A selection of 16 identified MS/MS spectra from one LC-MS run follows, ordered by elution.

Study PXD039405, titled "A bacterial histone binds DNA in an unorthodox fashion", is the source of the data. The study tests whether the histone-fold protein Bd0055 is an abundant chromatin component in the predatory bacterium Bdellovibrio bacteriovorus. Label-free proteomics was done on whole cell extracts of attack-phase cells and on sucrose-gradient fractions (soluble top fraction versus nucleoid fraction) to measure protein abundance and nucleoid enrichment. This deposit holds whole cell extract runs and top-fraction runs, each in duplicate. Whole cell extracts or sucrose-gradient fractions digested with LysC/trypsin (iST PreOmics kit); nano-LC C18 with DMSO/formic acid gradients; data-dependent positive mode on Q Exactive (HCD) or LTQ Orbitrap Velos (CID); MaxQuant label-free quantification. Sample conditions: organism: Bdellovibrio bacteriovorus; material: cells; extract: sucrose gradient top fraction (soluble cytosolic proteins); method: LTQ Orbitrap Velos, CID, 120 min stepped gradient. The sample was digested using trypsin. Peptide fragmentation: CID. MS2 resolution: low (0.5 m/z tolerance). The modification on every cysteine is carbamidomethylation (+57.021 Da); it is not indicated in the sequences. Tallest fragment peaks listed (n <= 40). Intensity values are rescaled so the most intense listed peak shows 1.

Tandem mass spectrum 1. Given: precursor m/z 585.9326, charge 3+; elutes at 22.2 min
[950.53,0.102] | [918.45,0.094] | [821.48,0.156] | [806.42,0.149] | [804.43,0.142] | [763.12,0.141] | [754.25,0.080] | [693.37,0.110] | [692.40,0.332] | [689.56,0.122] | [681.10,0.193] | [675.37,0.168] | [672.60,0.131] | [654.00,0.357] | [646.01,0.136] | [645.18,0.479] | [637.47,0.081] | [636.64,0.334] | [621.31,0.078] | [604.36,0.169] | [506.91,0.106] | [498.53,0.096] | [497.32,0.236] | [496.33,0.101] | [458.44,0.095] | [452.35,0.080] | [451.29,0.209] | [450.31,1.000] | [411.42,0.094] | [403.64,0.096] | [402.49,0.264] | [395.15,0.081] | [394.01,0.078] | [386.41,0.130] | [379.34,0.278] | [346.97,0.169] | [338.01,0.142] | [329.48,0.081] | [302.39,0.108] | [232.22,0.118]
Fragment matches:
450.31	y4
654.00	b11++
692.40	y6 or b6
379.34	y3
402.49	b7-H2O++
451.29	y4 isotope
346.97	b6++ or y6++
604.36	b5-NH3
675.37	b6-NH3 or y6-NH3
821.48	b7
806.42	y7
763.12	b13++
689.56	b12++
232.22	y2
950.53	b8
411.42	b7++
918.45	y8-NH3
621.31	b5
Best candidate: QVHQQAEENNQAM[Oxidation]GR, probability 99%
Error: +0.3 ppm; Intensity explained: 56%; Backbone bonds with an ion: 6 of 14; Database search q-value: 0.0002; From protein: Uncharacterized protein (B9G79_11455, A0A1Z3N9J8); Position in protein: 76-90; Taxon: Bdellovibrio bacteriovorus; Order not fixed by the main ion series: Q1-Q5, A6-E7, N9-Q11, G14-R15

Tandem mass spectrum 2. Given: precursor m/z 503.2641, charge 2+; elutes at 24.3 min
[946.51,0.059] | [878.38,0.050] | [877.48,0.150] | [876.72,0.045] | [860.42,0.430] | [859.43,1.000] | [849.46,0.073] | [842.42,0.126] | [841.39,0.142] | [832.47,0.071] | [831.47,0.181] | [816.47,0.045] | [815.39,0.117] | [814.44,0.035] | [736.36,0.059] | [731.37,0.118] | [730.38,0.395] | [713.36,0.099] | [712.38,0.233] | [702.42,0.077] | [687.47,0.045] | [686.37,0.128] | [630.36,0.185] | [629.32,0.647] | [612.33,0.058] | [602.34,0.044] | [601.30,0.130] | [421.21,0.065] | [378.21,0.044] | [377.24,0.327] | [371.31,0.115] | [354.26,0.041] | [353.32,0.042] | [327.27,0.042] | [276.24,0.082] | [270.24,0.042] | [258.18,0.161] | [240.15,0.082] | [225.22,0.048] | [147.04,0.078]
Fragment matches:
859.43	b7
629.32	b5
860.42	b7 isotope
730.38	b6
377.24	y3
712.38	b6-H2O
630.36	b5 isotope
831.47	y7-H2O or a7
258.18	y2-H2O
841.39	b7-H2O
731.37	b6 isotope
371.31	b3
276.24	y2
147.04	y1
702.42	a6
849.46	y7
736.36	y6
612.33	b5-NH3
378.21	y3 isotope
270.24	b2
353.32	b3-H2O
Best candidate: RLTEETEK, probability 99%
Error: -0.2 ppm; Intensity explained: 76%; Backbone bonds with an ion: 6 of 7; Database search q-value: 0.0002; From protein: Uncharacterized protein (B9G79_05810, A0A1Z3N6P8); Position in protein: 343-350; Taxon: Bdellovibrio bacteriovorus; Order not fixed by the main ion series: none

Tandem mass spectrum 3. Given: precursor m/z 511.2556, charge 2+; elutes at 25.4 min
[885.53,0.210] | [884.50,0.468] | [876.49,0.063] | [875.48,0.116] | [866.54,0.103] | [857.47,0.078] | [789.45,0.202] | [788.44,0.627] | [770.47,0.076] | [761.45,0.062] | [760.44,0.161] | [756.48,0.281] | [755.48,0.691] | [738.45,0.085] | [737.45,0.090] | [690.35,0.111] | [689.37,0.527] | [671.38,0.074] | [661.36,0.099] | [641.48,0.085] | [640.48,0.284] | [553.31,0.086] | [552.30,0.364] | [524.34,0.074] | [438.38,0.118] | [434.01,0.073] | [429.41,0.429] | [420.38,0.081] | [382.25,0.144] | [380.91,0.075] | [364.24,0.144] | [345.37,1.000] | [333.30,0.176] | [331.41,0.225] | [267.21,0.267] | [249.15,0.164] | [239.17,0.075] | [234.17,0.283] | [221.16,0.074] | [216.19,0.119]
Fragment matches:
345.37	b6++
755.48	y7
788.44	b7
689.37	b6
884.50	y8
552.30	b5
640.48	y6
234.17	y2
756.48	y7 isotope
267.21	b2
885.53	y8 isotope
789.45	b7 isotope
333.30	y3
249.15	b2-H2O
760.44	a7
364.24	b3-H2O
382.25	b3
216.19	y2-H2O
438.38	b8++
875.48	b8
690.35	b6 isotope
866.54	y8-H2O
661.36	a6
737.45	y7-H2O
553.31	b5 isotope
641.48	y6 isotope
857.47	b8-H2O
770.47	b7-H2O
239.17	a2
524.34	a5
671.38	b6-H2O
434.01	y8-H2O++
876.49	b8 isotope
Best candidate: HEDGLHVSK, probability 99%
Error: -2.2 ppm; Intensity explained: 88%; Backbone bonds with an ion: 7 of 8; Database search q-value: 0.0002; Order not fixed by the main ion series: G4-L5

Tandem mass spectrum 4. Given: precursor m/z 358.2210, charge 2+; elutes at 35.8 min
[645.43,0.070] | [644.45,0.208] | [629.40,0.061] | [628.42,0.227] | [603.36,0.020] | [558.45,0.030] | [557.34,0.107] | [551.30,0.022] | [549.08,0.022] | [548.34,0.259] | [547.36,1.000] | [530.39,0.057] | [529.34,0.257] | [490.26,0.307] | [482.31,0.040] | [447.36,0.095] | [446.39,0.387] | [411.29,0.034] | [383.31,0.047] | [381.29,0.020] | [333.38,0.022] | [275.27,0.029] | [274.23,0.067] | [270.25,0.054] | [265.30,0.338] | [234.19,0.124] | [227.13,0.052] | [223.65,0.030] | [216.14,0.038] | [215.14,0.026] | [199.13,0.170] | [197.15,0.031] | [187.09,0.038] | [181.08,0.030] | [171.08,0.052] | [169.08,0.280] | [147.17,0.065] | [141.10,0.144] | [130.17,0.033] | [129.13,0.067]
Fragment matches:
547.36	y5
446.39	y4
265.30	y5-H2O++
169.08	b2
548.34	y5 isotope
529.34	y5-H2O
644.45	y6
141.10	a2
234.19	y2
447.36	y4 isotope
645.43	y6 isotope
129.13	y1-H2O
274.23	y5++
147.17	y1
270.25	b3
383.31	b4
482.31	b5
216.14	y2-H2O
223.65	y4++
333.38	y3
551.30	b6-H2O
Best candidate: APTLVSK, probability 99%
Error: -0.2 ppm; Intensity explained: 73%; Backbone bonds with an ion: 6 of 6; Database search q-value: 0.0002; Order not fixed by the main ion series: none

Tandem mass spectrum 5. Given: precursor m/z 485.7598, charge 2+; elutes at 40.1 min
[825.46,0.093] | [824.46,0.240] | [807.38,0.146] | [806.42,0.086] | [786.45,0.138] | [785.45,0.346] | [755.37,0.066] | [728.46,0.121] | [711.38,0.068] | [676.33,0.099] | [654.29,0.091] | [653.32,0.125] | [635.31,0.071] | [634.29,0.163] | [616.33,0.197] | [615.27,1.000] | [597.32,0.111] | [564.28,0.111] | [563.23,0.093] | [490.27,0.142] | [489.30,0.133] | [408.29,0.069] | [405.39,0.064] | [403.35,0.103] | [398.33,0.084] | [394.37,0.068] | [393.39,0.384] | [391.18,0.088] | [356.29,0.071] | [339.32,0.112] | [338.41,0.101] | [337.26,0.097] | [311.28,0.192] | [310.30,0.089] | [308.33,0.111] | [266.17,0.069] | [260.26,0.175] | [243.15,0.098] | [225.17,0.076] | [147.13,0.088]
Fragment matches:
615.27	y5
393.39	y7++
785.45	y7
824.46	b8
616.33	y5 isotope
260.26	y2
807.38	b8-NH3
786.45	y7 isotope
728.46	y6
597.32	y5-H2O
308.33	y5++
243.15	b3
825.46	b8 isotope
563.23	b6-NH3
147.13	y1
391.18	y3
806.42	b8-H2O
225.17	b3-H2O
Best candidate: ANGLHSMLK, probability 99%
Error: -1.6 ppm; Intensity explained: 62%; Backbone bonds with an ion: 6 of 8; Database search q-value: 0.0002; Order not fixed by the main ion series: A1-N2, H5-S6

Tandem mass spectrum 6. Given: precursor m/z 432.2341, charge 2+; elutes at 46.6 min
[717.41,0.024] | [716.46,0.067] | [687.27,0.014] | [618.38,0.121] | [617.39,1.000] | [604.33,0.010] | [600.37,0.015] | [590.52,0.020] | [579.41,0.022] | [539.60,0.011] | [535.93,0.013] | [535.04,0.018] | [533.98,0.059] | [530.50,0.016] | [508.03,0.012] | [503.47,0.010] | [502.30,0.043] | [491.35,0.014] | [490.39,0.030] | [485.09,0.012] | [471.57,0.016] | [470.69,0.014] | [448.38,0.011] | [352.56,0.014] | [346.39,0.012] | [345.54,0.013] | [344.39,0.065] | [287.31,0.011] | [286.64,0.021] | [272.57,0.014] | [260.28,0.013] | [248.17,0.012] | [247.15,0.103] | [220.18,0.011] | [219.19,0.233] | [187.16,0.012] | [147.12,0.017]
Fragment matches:
617.39	y5
219.19	a2
618.38	y5 isotope
247.15	b2
716.46	y6
502.30	y4
717.41	b6
503.47	y4 isotope
Best candidate: FVDNQLK, probability 99%
Error: -1.4 ppm; Intensity explained: 75%; Backbone bonds with an ion: 4 of 6; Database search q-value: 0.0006; Order not fixed by the main ion series: N4-L6

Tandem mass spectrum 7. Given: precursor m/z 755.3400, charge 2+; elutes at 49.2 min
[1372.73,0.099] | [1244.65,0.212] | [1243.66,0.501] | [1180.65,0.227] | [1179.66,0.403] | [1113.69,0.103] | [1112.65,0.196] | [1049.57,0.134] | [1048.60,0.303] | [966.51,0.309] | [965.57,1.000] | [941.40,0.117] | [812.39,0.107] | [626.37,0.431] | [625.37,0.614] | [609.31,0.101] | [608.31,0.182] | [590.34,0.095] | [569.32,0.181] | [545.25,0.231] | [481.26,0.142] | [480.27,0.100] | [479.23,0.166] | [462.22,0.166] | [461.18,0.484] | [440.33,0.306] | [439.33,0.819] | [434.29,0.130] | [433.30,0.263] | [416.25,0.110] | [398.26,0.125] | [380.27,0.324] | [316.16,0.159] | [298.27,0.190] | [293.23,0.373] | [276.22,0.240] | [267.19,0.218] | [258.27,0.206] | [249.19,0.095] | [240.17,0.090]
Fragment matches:
965.57	y9
1243.66	y11
293.23	y2-NH3
380.27	b3-H2O
966.51	y9 isotope
545.25	b4
267.19	b2
1244.65	y11 isotope
1112.65	y10
569.32	y5
481.26	y4-NH3
398.26	b3
941.40	b8
812.39	b7
1113.69	y10 isotope
1372.73	y12
249.19	b2-H2O
Best candidate: HEMM[Oxidation]PAVEASTYK, probability 98%
Error: +1.0 ppm; Intensity explained: 42%; Backbone bonds with an ion: 6 of 12; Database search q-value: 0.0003; From protein: Uncharacterized protein (B9G79_08850, A0A1Z3NDB6); Position in protein: 75-87; Taxon: Bdellovibrio bacteriovorus; Order not fixed by the main ion series: P5-V7, A9-K13

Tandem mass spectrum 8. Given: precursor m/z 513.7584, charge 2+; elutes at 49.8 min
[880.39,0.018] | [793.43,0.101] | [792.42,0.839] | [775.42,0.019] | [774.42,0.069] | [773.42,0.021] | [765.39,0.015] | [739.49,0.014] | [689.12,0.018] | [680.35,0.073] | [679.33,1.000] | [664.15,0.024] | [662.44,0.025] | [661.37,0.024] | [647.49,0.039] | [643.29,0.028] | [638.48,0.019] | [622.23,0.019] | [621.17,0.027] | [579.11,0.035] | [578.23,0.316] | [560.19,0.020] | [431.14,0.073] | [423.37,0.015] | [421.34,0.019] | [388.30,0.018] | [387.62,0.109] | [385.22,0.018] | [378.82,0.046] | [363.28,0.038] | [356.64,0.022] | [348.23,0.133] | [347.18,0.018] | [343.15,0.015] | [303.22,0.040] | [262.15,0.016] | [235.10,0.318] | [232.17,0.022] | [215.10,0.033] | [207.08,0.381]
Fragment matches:
679.33	y6
792.42	y7
207.08	a2
235.10	b2
578.23	y5
348.23	b3
387.62	y7-H2O++
793.43	y7 isotope
680.35	y6 isotope
431.14	b4-H2O
774.42	y7-H2O
363.28	y3
579.11	y5 isotope
662.44	y6-NH3
661.37	y6-H2O
560.19	y5-H2O
880.39	b8
262.15	y2
765.39	b7
Best candidate: SFITSQTDK, probability 99%
Error: -0.7 ppm; Intensity explained: 88%; Backbone bonds with an ion: 6 of 8; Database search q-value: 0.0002; From protein: Serine protease/subtilase (B9G79_12375, A0A1Z3NA47); Position in protein: 59-67; Taxon: Bdellovibrio bacteriovorus; Order not fixed by the main ion series: S1-F2, S5-Q6

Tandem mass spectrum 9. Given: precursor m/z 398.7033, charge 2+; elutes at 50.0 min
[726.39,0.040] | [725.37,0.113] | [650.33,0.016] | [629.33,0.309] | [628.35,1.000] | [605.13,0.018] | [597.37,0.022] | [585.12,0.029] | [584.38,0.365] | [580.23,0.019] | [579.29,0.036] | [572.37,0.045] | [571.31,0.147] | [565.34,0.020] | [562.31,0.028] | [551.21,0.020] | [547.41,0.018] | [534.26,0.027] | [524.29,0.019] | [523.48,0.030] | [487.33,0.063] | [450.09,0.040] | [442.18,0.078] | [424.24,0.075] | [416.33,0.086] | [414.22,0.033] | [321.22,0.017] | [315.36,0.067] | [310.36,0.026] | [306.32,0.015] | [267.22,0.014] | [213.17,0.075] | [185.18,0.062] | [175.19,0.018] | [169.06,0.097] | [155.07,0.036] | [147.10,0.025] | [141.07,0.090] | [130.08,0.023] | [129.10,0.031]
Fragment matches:
628.35	y5
629.33	y5 isotope
571.31	y4
725.37	y6
169.06	b2
141.07	a2
424.24	y3
487.33	b5
572.37	y4 isotope
726.39	y6 isotope
129.10	y1-H2O
147.10	y1
650.33	b6
Best candidate: APGFNYK, probability 99%
Error: +0.6 ppm; Intensity explained: 62%; Backbone bonds with an ion: 6 of 6; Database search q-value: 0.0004; From protein: L,D-TPase catalytic domain-containing protein (B9G79_13260, A0A1Z3NAG1); Position in protein: 231-237; Taxon: Bdellovibrio bacteriovorus; Order not fixed by the main ion series: none

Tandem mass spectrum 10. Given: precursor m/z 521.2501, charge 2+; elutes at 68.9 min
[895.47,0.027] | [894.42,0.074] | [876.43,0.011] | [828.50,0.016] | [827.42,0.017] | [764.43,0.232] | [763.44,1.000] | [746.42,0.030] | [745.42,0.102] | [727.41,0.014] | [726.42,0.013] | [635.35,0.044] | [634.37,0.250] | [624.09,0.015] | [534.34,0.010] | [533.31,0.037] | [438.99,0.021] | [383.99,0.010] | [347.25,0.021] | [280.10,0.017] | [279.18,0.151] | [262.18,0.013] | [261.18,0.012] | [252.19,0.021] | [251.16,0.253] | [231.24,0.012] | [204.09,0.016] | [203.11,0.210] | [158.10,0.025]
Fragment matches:
763.44	y7
251.16	a2
634.37	y6
764.43	y7 isotope
279.18	b2
745.42	y7-H2O
894.42	y8
635.35	y6 isotope
533.31	y5
347.25	y3
876.43	y8-H2O
534.34	y5 isotope
Best candidate: FMETDASLK, probability 99%
Error: +0.8 ppm; Intensity explained: 82%; Backbone bonds with an ion: 5 of 8; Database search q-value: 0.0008; From protein: Superoxide dismutase (B9G79_01500, A0A1Z3N4C7); Position in protein: 41-49; Taxon: Bdellovibrio bacteriovorus; Order not fixed by the main ion series: D5-A6, S7-K9

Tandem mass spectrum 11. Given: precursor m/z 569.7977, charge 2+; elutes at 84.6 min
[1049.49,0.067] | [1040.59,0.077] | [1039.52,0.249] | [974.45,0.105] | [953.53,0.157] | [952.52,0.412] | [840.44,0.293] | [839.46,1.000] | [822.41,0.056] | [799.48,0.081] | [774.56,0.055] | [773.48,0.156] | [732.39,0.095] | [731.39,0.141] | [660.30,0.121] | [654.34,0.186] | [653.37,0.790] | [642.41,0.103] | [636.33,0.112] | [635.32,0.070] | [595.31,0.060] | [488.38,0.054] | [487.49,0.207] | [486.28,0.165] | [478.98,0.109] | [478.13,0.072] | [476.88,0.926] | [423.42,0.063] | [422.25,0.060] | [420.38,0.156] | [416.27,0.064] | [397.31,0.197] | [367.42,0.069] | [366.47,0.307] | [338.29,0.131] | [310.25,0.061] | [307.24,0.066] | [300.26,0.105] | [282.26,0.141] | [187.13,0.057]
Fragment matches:
839.46	y6
476.88	y7++
653.37	y5
952.52	y7
840.44	y6 isotope
1039.52	y8
397.31	y3
654.34	y5 isotope
486.28	b4
953.53	y7 isotope
420.38	y6++
282.26	b3-H2O
636.33	y5-NH3
974.45	b8-H2O
300.26	b3
1040.59	y8 isotope
635.32	y5-H2O
310.25	y2
187.13	b2
822.41	y6-NH3
Best candidate: VSLWQQSYK, probability 99%
Error: -0.9 ppm; Intensity explained: 72%; Backbone bonds with an ion: 6 of 8; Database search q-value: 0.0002; From protein: Glucose-6-phosphate isomerase (B9G79_14760, A0A1Z3NBC0); Position in protein: 41-49; Taxon: Bdellovibrio bacteriovorus; Order not fixed by the main ion series: Y8-K9

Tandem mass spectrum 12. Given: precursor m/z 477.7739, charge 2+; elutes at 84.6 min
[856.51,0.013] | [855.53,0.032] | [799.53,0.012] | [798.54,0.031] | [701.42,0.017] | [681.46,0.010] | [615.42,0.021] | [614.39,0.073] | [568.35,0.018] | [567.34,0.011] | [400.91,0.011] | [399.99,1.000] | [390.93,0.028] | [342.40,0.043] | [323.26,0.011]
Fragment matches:
399.99	y7++
614.39	y5
342.40	y6-H2O++
855.53	y8
798.54	y7
390.93	y7-H2O++
615.42	y5 isotope
856.51	y8 isotope
799.53	y7 isotope
Best candidate: VGPSPAWLK, probability 99%
Error: -0.2 ppm; Intensity explained: 94%; Backbone bonds with an ion: 3 of 8; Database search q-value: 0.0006; From protein: Phenylalanine--tRNA ligase beta subunit (pheT, Q6MMJ1); Position in protein: 231-239; Taxon: Bdellovibrio bacteriovorus; Order not fixed by the main ion series: P3-S4, P5-K9

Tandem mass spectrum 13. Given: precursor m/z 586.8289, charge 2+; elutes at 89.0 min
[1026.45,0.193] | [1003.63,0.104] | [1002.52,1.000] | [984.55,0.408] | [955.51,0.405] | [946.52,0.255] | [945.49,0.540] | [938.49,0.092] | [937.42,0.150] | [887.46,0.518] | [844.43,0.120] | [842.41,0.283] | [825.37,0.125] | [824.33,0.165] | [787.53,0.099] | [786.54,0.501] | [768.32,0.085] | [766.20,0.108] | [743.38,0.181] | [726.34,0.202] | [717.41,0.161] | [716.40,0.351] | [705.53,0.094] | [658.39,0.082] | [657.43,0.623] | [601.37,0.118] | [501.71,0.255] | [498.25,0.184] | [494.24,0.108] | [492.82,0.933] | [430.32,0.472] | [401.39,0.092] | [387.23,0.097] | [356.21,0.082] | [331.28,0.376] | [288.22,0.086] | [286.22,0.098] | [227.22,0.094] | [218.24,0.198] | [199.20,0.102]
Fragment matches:
1002.52	y9
657.43	y6
887.46	y8
786.54	y7
430.32	y4
955.51	b9
331.28	y3
842.41	b8
501.71	y9++
726.34	b7-NH3
218.24	y2
1026.45	b10
498.25	b5-H2O
743.38	b7
824.33	b8-H2O
937.42	b9-H2O
1003.63	y9 isotope
787.53	y7 isotope
286.22	b3
387.23	b4
658.39	y6 isotope
Best candidate: GLDTENIVIAK, probability 99%
Error: -1.4 ppm; Intensity explained: 61%; Backbone bonds with an ion: 8 of 10; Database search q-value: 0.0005; From protein: Thioesterase putative domain-containing protein (B9G79_07535, A0A1Z3N7H1); Position in protein: 75-85; Taxon: Bdellovibrio bacteriovorus; Order not fixed by the main ion series: G1-L2, N6-I7

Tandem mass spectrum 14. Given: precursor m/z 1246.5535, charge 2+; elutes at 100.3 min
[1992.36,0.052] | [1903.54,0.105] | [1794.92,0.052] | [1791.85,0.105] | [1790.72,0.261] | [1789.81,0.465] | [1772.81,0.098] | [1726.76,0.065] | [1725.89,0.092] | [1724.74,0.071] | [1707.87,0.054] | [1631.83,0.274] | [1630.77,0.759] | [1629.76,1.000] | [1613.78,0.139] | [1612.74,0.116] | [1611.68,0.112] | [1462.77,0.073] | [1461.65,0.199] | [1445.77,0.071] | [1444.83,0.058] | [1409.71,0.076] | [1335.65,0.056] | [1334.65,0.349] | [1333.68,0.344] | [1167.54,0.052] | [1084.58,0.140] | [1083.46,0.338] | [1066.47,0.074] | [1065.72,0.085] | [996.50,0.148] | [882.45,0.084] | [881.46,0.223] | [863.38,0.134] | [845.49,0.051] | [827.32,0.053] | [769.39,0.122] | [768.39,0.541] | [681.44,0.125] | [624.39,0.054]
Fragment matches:
1629.76	y15
1630.77	y15 isotope
768.39	y7
1789.81	y16
1334.65	y12 isotope
1333.68	y12
1083.46	y10
1790.72	y16 isotope
881.46	y8
1461.65	y13
996.50	y9
1084.58	y10 isotope
863.38	b8
681.44	y6
769.39	y7 isotope
1611.68	b15
1772.81	y16-NH3
1725.89	b16 isotope
1065.72	y20-H2O++
882.45	y8 isotope
1409.71	b13
1066.47	y10-NH3
1462.77	y13 isotope
1724.74	b16
624.39	y5
1707.87	b16-NH3
1794.92	b17-NH3
845.49	b8-H2O
Best candidate: TQDASSLCPAQSYSDISGNATYR, probability 90%
Error: +0.1 ppm; Intensity explained: 84%; Backbone bonds with an ion: 10 of 22; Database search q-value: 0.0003; From protein: Uncharacterized protein (B9G79_00800, A0A1Z3N400); Position in protein: 317-339; Taxon: Bdellovibrio bacteriovorus; Order not fixed by the main ion series: T1-L7, P9-A10, S12-Y13, N19-R23

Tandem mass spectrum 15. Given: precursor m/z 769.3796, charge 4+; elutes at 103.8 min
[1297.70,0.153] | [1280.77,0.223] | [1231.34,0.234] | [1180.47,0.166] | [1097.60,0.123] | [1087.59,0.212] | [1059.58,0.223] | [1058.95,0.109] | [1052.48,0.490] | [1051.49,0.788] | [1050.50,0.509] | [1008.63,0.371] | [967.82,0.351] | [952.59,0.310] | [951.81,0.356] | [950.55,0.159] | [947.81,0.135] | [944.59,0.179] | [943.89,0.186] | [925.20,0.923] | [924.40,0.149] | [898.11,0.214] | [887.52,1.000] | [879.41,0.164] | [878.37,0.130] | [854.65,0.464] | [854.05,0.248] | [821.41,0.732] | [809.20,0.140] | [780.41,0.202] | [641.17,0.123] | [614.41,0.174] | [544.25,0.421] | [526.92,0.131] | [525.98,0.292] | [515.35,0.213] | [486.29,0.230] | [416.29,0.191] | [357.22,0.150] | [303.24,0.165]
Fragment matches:
887.52	b24+++
925.20	b25+++
821.41	b22+++ or y16-H2O++
951.81	b17++
967.82	b27+++
1231.34	b22++
1280.77	b23++
1059.58	y10
515.35	y5
416.29	y4
614.41	y6
303.24	y3
879.41	y17++
1058.95	b19++
Best candidate: YHLAYANVKEEPEAGDDITSQEVVLGAR, probability 90%
Error: -3.2 ppm; Intensity explained: 43%; Backbone bonds with an ion: 9 of 27; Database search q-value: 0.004; From protein: Porin (Bd0459, Q6MQK7); Position in protein: 313-340; Taxon: Bdellovibrio bacteriovorus; Order not fixed by the main ion series: Y1-E11, P12-D17, S20-E22, G26-A27

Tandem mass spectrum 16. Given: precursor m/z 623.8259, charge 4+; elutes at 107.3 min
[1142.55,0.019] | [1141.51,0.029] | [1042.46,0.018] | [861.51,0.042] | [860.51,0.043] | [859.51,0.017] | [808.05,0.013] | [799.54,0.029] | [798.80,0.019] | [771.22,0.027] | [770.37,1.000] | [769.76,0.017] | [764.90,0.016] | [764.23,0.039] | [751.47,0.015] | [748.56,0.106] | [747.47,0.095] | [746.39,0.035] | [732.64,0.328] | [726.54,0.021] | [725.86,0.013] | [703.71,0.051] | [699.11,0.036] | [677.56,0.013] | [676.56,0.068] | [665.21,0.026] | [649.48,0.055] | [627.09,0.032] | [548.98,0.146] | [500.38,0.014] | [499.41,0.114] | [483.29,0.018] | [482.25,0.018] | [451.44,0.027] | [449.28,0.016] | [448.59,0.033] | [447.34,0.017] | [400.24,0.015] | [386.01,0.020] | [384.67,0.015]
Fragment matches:
770.37	y21+++
732.64	y20+++
548.98	y10++
499.41	y9++
748.56	b14++
676.56	y13++
649.48	b12++
699.11	b13++
627.09	y12++
1141.51	b10
451.44	y13+++
665.21	y18+++
1142.55	b10 isotope
Best candidate: ALLSDEHFEVVGVVTQPDRPAGR, probability 99%
Error: -3.0 ppm; Intensity explained: 74%; Backbone bonds with an ion: 8 of 22; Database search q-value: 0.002; From protein: Methionyl-tRNA formyltransferase (fmt, Q6MJL7); Position in protein: 21-43; Taxon: Bdellovibrio bacteriovorus; Order not fixed by the main ion series: A1-L2, S4-D5, E6-V10, T15-R23